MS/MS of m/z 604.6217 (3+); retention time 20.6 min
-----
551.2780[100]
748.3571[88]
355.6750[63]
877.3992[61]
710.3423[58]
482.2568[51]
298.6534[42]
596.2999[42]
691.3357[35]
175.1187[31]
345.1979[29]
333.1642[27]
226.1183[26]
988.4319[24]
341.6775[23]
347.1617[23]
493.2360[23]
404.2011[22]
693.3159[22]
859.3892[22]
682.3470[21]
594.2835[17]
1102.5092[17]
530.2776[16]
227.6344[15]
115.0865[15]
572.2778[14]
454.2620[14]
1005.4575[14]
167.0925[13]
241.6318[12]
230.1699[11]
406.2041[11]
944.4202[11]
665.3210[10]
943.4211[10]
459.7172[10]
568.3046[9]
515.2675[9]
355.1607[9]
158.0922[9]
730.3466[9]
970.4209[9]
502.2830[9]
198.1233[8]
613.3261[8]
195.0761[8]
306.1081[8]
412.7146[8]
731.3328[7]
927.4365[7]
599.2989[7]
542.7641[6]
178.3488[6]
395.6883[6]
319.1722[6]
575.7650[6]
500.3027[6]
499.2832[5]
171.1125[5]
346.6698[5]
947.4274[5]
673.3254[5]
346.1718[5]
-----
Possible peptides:
1. (tmt)-DHNNPQEGPTSSSGR (high, 99%)
Mods: a TMT 6/10/11-plex tag on the N-terminus | Calculated monoisotopic mass: 1810.8397 Da | Error: +2.0 ppm | Intensity explained: 70% | Taxon: Homo sapiens | Observed mass: 1810.843 Da
Interpreted peaks: y8+ (748.3571), b4++ (355.6750), y9+ (877.3992), b4+ (710.3423), b2+ (482.2568), b3++ (298.6534), b3+ (596.2999), y7+ (691.3357), y1+ (175.1187), b1+ (345.1979), internal PQ (226.1183), y10-NH3+ (988.4319), b4-NH3++ (347.1617), y5+ (493.2360), b5++ (404.2011), b4-NH3+ (693.3159), y9-H2O+ (859.3892), a4+ (682.3470), y6+ (594.2835), y11+ (1102.5092), a2+ (454.2620), y10+ (1005.4575), b2++ (241.6318), intact tag (230.1699), y4+ (406.2041), b6-NH3++ (459.7172), a3+ (568.3046), internal PQE (355.1607), y1-NH3+ (158.0922), y8-H2O+ (730.3466), internal PQ-CO (198.1233), y8-NH3+ (731.3328), b5-NH3++ (395.6883), y3+ (319.1722), b4-H2O++ (346.6698), y7-H2O+ (673.3254), y7++ (346.1718)

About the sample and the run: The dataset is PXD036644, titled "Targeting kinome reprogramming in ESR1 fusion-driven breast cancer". Organisms in this study: Homo sapiens and Mus musculus. The digestion used trypsin. Data were collected with HCD fragmentation on LTQ Orbitrap.